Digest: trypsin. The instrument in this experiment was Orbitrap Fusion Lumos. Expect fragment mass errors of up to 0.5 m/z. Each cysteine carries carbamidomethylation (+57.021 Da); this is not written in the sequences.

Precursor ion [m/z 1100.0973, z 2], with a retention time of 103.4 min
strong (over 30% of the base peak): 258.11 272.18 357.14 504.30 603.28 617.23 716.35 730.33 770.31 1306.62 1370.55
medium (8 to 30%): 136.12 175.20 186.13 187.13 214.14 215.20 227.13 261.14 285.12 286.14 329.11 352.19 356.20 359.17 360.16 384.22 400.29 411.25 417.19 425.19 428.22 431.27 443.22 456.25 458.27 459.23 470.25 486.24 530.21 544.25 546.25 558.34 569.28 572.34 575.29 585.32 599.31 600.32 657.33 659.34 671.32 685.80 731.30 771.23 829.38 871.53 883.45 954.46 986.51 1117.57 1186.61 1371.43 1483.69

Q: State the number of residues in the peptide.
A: 20 residues.

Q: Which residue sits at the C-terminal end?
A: Arginine (R)

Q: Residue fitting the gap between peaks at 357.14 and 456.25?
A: Observed difference: 99.11. Matching residue: valine (V). Residue mass: 99.07.

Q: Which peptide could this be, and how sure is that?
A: {"VAGEVFILPLNAVM[+15.9949]ESLQPR": "99%"}

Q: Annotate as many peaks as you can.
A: 175.20 [y(1)]; 272.18 [y(2)]; 400.29 [y(3)]; 600.32 [y(5)]; 1370.55 [y(12)]; 685.80 [y(12)++]; 1483.69 [y(13)]; 986.51 [y(17)++]; 357.14 [b(4)]; 456.25 [b(5)]; 603.28 [b(6)]; 716.35 [b(7)]; 829.38 [b(8)]; 585.32 [b(6)-H2O]; 329.11 [a(4)]; 428.22 [a(5)]; 575.29 [a(6)]; 1371.43 [y(12) isotope]

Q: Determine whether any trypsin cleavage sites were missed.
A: No, none.

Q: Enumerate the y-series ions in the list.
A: y1, y2, y3, y5, y12, y13 and y17.